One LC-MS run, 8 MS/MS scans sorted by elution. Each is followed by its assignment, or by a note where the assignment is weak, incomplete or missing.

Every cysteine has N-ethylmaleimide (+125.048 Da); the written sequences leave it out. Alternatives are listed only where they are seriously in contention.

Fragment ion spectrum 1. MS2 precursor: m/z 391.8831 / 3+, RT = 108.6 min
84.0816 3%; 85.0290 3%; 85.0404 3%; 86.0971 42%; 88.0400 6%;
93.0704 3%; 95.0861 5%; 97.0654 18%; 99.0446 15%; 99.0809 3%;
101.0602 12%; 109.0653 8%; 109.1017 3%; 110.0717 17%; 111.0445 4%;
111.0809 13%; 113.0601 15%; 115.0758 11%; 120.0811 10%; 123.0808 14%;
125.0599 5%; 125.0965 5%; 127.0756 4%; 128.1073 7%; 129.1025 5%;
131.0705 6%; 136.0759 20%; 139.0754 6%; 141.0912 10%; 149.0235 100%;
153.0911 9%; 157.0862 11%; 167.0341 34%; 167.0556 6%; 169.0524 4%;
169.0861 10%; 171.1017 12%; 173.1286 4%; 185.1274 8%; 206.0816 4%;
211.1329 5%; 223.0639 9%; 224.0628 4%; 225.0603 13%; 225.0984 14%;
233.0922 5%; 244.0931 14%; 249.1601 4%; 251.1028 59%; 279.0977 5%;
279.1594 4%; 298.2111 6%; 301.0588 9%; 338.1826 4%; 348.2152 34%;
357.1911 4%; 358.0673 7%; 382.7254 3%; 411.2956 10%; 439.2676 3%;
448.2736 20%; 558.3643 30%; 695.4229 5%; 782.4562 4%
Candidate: DYLSHFILR[+10.0083]
ID confidence: 0.99
Mods: a heavy SILAC label on R9
Chemical formula: C49[13C]6H82N10[15N]4O14
Theoretical neutral mass: 1172.6218 Da
Mass error: +4.9 ppm
Protein's organism: Drosophila melanogaster
Precursor neutral mass: 1172.627 Da
Peak assignments:
ion	m/z
y1+	185.1274
y2+	298.2111
y3+	411.2956
y4+	558.3643
y5+	695.4229
y5++	348.2152
y6+	782.4562
y7++	448.2736
b2+	279.0977
y6-H2O++	382.7254
y7-H2O++	439.2676
a1+	88.0400
a2+	251.1028
int LSH	338.1826
imm. L/I	86.0971
imm. H	110.0717
imm. F	120.0811
imm. Y	136.0759

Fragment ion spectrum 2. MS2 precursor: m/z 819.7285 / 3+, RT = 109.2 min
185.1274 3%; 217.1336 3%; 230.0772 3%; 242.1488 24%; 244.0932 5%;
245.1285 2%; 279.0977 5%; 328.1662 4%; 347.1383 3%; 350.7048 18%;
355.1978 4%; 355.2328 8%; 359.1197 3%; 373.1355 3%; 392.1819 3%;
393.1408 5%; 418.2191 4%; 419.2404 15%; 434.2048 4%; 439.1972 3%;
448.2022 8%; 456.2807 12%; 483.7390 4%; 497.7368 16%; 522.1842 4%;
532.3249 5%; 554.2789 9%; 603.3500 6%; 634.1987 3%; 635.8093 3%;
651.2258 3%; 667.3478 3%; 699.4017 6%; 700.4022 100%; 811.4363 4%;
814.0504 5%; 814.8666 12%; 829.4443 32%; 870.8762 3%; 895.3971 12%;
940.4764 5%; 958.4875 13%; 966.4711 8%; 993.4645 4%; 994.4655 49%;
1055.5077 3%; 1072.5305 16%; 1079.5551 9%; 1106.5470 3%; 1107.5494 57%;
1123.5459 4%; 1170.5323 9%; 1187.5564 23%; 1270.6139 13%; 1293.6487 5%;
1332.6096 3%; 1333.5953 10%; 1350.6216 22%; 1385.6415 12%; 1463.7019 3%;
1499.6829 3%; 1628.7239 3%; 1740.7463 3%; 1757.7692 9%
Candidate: TSR[+10.0083]PNTCVIYDNEEPFTIGR[+10.0083]
ID confidence: 0.99
Mods: a heavy SILAC label on R3 and a heavy SILAC label on R20
Chemical formula: C93[13C]12H161N21[15N]8O36S
Theoretical neutral mass: 2456.1545 Da
Mass error: +3.7 ppm
Protein's organism: Drosophila melanogaster
Precursor neutral mass: 2456.164 Da
Peak assignments:
ion	m/z
y1+	185.1274
y2+	242.1488
y3+	355.2328
y4+	456.2807
y5+	603.3500
y6+	700.4022
y6++	350.7048
y7+	829.4443
y8+	958.4875
y9+	1072.5305
y10+	1187.5564
y11+	1350.6216
y12+	1463.7019
b3+	355.1978
b7+	895.3971
b7++	448.2022
b8+	994.4655
b8++	497.7368
b9+	1107.5494
b9++	554.2789
b10+	1270.6139
b10++	635.8093
b11+	1385.6415
b12+	1499.6829
b13+	1628.7239
b13++	814.8666
b14+	1757.7692
y7-H2O+	811.4363
y8-H2O+	940.4764
y9-NH3+	1055.5077
y10-NH3+	1170.5323
y11-H2O+	1332.6096
y11-NH3+	1333.5953
b7-H2O++	439.1972
b14-NH3+	1740.7463
b14-NH3++	870.8762
a8+	966.4711
a9+	1079.5551
precursor-NH3+++	814.0504
int PF-CO	217.1336
int DN	230.0772
int NE	244.0932
int PF	245.1285
int YD	279.0977
int DNE	359.1197
int NEE	373.1355
int IYD	392.1819
int YDN	393.1408
int YDNE	522.1842

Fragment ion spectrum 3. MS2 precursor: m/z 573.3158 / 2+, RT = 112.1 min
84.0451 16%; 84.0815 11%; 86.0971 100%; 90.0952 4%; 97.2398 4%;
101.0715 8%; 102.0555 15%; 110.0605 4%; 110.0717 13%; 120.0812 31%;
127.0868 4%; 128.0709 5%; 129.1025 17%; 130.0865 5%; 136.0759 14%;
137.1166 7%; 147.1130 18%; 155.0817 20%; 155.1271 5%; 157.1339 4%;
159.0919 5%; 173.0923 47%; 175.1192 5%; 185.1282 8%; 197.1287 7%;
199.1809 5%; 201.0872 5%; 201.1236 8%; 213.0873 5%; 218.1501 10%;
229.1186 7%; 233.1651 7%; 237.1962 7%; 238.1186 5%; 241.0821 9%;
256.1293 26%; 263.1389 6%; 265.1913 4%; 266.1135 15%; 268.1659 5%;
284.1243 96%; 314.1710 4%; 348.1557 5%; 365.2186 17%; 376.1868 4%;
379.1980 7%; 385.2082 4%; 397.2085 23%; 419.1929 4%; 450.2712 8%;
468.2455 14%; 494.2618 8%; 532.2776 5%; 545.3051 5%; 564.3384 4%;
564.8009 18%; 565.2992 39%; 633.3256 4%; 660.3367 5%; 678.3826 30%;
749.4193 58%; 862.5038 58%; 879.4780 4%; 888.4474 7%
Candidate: [+26.0157]-EQLAIAEFAK
ID confidence: 0.85
Alternative assignments: something else, probability 0.15
Mods: an acetaldehyde adduct on the N-terminus
Theoretical neutral mass: 1144.6128 Da
Mass error: +3.7 ppm
Protein's organism: Drosophila melanogaster
Precursor neutral mass: 1144.617 Da
Peak assignments:
ion	m/z
y1+	147.1130
y2+	218.1501
y3+	365.2186
y4+	494.2618
y5+	565.2992
y6+	678.3826
y7+	749.4193
y8+	862.5038
b2+	284.1243
b3+	397.2085
b4+	468.2455
y1-H2O+	129.1025
y1-NH3+	130.0865
y2-NH3+	201.1236
b2-H2O+	266.1135
b3-H2O+	379.1980
a1+	128.0709
a2+	256.1293
precursor-NH3++	564.8009
int LA-CO	157.1339
int AE-CO	173.0923
int LA	185.1282
int AE	201.0872
int IAE	314.1710
int AEF	348.1557
int AIAE	385.2082
int AEFA	419.1929
imm. E-H2O	84.0451
imm. K-NH3	84.0815
imm. L/I	86.0971
imm. Q	101.0715
imm. E	102.0555
imm. F	120.0812

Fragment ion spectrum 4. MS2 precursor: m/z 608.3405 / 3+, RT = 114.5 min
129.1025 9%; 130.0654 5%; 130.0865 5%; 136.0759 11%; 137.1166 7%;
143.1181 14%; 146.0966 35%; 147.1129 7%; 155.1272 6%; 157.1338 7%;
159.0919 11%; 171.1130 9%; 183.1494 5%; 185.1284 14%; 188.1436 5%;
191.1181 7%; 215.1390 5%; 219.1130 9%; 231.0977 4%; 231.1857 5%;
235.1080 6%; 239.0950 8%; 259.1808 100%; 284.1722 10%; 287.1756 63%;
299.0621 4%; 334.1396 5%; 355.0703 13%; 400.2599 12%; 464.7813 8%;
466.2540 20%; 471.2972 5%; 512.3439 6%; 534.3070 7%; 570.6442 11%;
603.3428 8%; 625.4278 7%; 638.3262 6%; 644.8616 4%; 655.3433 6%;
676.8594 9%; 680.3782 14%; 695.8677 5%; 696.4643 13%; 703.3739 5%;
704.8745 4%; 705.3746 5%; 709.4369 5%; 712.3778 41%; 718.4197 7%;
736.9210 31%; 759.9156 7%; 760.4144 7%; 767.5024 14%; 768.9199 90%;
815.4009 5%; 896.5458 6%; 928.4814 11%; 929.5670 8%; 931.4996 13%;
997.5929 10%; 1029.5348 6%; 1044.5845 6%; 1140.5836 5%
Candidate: [+26.0157]-IFLAM[+15.9949]GRPADIAQLHK
ID confidence: 0.30
Alternative assignments: something else, probability 0.70
Precursor neutral mass: 1822.000 Da
Peak assignments:
ion	m/z
y1+	147.1129
y2+	284.1722
y6+	709.4369
y11++	603.3428
y12++	676.8594
y13++	712.3778
y14++	768.9199
b2+	287.1756
b3+	400.2599
b4+	471.2972
y1-H2O+	129.1025
y1-NH3+	130.0865
y12-CH4SO++	644.8616
y13-CH4SO++	680.3782
y13-H2O++	703.3739
y14-CH4SO++	736.9210
y14-H2O++	759.9156
y14-NH3++	760.4144
b13-H2O++	704.8745
a2+	259.1808
int LA-CO	157.1338
int LA	185.1284
b13-H2O++ isotope	705.3746

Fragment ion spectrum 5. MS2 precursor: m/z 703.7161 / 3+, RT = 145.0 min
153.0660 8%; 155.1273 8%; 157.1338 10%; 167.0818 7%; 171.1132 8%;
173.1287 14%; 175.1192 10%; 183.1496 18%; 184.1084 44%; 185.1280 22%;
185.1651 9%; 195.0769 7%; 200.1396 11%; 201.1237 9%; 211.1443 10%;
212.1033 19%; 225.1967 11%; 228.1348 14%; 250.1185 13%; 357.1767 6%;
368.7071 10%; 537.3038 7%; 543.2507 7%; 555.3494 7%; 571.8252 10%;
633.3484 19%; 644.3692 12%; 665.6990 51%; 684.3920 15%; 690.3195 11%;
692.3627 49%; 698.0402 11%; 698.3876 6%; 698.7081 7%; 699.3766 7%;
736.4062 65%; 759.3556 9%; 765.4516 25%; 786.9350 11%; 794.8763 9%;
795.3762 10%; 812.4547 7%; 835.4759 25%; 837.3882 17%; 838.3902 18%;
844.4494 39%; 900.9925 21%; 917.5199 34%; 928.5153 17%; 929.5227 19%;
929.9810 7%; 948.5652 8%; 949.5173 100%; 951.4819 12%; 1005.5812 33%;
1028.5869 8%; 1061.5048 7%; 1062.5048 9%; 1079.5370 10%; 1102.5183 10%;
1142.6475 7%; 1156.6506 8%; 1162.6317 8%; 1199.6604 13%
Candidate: NPPIDLM[+15.9949]IGHGIVPICIR[+10.0083]
ID confidence: 0.99
Mods: oxidation on M7 and a heavy SILAC label on R18
Chemical formula: C88[13C]6H155N21[15N]4O25S2
Theoretical neutral mass: 2108.1150 Da
Mass error: +5.4 ppm
Protein's organism: Drosophila melanogaster
Precursor neutral mass: 2108.126 Da
Peak assignments:
ion	m/z
y1+	185.1280
y5+	736.4062
y5++	368.7071
y6+	835.4759
y7+	948.5652
y8+	1005.5812
y9+	1142.6475
y9++	571.8252
y10+	1199.6604
y13++	786.9350
y14++	844.4494
y15++	900.9925
y16++	949.5173
y16+++	633.3484
y17+++	665.6990
b2+	212.1033
y14-CH4SO++	812.4547
y16-CH4SO++	917.5199
b2-NH3+	195.0769
a2+	184.1084
precursor-NH3+++	698.0402
int IG	171.1132
int PI-CO	183.1496
int PI	211.1443
int PIDLM[+15.9949]I	699.3766

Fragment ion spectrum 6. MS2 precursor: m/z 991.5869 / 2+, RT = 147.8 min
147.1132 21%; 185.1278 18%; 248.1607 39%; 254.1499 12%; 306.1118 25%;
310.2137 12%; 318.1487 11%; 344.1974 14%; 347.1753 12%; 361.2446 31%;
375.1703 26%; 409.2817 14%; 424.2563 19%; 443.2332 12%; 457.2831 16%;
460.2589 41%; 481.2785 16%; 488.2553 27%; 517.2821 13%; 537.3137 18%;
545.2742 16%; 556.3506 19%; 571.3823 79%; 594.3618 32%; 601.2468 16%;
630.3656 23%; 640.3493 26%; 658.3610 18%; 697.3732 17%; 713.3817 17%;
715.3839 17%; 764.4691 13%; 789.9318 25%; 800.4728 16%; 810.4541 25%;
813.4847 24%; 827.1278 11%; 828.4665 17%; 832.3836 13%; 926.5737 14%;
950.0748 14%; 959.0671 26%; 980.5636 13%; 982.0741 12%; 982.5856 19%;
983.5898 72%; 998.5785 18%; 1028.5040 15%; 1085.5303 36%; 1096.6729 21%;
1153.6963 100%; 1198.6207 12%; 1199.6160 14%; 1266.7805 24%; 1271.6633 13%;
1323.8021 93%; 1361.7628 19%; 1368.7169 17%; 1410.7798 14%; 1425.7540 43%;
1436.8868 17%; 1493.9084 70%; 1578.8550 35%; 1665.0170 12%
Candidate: LGM[+15.9949]GLGLGLGLGLNQPIITK with an M+1 precursor
ID confidence: 0.99
Mods: oxidation on M3
Chemical formula: C89H157N23O25S
Theoretical neutral mass: 1980.1442 Da
Protein's organism: Drosophila melanogaster
Precursor neutral mass: 1981.159 Da (M+1 peak)
Peak assignments:
ion	m/z
y1+	147.1132
y2+	248.1607
y3+	361.2446
y5+	571.3823
y7+	813.4847
y8+	926.5737
y9+	983.5898
y10+	1096.6729
y11+	1153.6963
y12+	1266.7805
y13+	1323.8021
y14+	1436.8868
y15+	1493.9084
b3+	318.1487
b4+	375.1703
b5+	488.2553
b6+	545.2742
b7+	658.3610
b8+	715.3839
b9+	828.4665
b11+	998.5785
b15+	1410.7798
b3-CH4SO+	254.1499
b5-CH4SO+	424.2563
b6-CH4SO+	481.2785
b7-CH4SO+	594.3618
b7-H2O+	640.3493
b8-H2O+	697.3732
b9-CH4SO+	764.4691
b9-H2O+	810.4541
b11-H2O+	980.5636
a4+	347.1753
a5+	460.2589
a6+	517.2821
a7+	630.3656
a9+	800.4728
precursor-H2O++	982.0741

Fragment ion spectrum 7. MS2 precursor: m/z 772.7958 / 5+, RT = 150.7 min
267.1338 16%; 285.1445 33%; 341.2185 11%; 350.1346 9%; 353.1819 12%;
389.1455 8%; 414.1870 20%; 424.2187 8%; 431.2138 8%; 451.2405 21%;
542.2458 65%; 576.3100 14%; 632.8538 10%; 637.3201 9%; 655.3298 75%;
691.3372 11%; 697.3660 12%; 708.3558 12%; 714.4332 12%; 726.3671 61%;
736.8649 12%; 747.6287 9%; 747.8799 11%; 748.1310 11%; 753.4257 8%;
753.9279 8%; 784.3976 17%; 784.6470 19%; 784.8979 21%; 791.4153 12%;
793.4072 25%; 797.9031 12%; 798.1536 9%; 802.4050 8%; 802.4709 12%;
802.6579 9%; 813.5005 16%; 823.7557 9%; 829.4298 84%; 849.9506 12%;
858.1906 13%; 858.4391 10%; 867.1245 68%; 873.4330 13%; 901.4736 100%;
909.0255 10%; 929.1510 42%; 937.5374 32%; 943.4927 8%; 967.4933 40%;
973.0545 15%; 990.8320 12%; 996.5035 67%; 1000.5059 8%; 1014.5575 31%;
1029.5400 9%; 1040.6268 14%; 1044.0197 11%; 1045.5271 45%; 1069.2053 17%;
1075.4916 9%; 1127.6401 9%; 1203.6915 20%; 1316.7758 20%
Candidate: [+42.0106]-LEEQLAFSDWINSNLGHDKDLQHLLPIDSEGKR
ID confidence: 0.90
Mods: acetylation on the N-terminus
Chemical formula: C170H263N47O56
Theoretical neutral mass: 3858.9177 Da
Mass error: +6.5 ppm
Precursor neutral mass: 3858.943 Da
Peak assignments:
ion	m/z
y5+	576.3100
y6+	691.3372
y8+	901.4736
y8++	451.2405
y9+	1014.5575
y10+	1127.6401
y11++	632.8538
y13++	753.4257
y18++	1029.5400
y21+++	791.4153
y22+++	829.4298
y23+++	867.1245
y24+++	929.1510
y25+++	967.4933
y26+++	996.5035
y27+++	1045.5271
y28+++	1069.2053
b2+	285.1445
b3+	414.1870
b4+	542.2458
b5+	655.3298
b6+	726.3671
b7+	873.4330
b9+	1075.4916
b2-H2O+	267.1338
b5-H2O+	637.3201
b6-H2O+	708.3558
int FSD	350.1346
int SDW	389.1455
y13++ isotope	753.9279

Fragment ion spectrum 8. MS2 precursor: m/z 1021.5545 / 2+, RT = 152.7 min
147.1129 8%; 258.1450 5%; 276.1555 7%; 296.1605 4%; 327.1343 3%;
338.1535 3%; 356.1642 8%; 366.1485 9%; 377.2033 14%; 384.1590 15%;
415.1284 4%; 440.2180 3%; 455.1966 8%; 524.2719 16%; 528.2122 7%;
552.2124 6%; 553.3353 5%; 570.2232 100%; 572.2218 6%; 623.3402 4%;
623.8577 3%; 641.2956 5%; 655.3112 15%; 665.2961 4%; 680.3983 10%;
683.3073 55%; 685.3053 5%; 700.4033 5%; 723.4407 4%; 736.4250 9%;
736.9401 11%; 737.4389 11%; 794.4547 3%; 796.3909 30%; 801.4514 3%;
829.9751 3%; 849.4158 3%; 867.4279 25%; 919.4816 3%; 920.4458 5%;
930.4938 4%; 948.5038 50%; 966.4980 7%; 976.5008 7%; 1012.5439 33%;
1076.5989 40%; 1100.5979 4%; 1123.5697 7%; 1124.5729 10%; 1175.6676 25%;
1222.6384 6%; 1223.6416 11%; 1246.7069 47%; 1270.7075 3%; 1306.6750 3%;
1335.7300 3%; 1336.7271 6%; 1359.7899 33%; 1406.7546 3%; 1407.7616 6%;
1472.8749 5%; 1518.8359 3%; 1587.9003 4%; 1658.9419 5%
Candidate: [+42.0106]-ICADIIAVKPDLVFTEK
ID confidence: 0.85
Alternative assignments: something else, probability 0.15
Mods: acetylation on the N-terminus
Chemical formula: C94H152N20O28S
Theoretical neutral mass: 2041.0806 Da
Mass error: +6.8 ppm
Protein's organism: Drosophila melanogaster
Precursor neutral mass: 2041.094 Da
Peak assignments:
ion	m/z
y1+	147.1129
y2+	276.1555
y3+	377.2033
y4+	524.2719
y5+	623.3402
y6+	736.4250
y8+	948.5038
y9+	1076.5989
y10+	1175.6676
y11+	1246.7069
y11++	623.8577
y12+	1359.7899
y12++	680.3983
y13+	1472.8749
y13++	736.9401
y14+	1587.9003
y14++	794.4547
y15+	1658.9419
y15++	829.9751
b2+	384.1590
b3+	455.1966
b4+	570.2232
b5+	683.3073
b6+	796.3909
b7+	867.4279
b8+	966.4980
b11+	1306.6750
b13+	1518.8359
y2-H2O+	258.1450
y8-H2O+	930.4938
b2-H2O+	366.1485
b4-H2O+	552.2124
b5-H2O+	665.2961
b7-H2O+	849.4158
a2+	356.1642
a5+	655.3112
precursor-H2O++	1012.5439
int CAD	415.1284
int CADI	528.2122
y13++ isotope	737.4389

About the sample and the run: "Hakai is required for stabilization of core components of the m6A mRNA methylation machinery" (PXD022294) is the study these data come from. The sample originates from Drosophila melanogaster. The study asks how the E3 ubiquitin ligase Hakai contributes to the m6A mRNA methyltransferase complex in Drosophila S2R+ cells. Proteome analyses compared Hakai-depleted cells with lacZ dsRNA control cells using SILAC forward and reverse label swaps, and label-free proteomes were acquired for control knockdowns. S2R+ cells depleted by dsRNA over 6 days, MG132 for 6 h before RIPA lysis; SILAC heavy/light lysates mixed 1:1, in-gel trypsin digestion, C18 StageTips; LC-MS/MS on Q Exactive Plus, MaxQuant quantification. Experimental condition: strain: S2R+; material: cells; silac mix: Hakai knockdown (heavy) vs lacZ control knockdown (light), forward. Proteolysis: trypsin. Which instrument and fragmentation? Q Exactive Plus and HCD.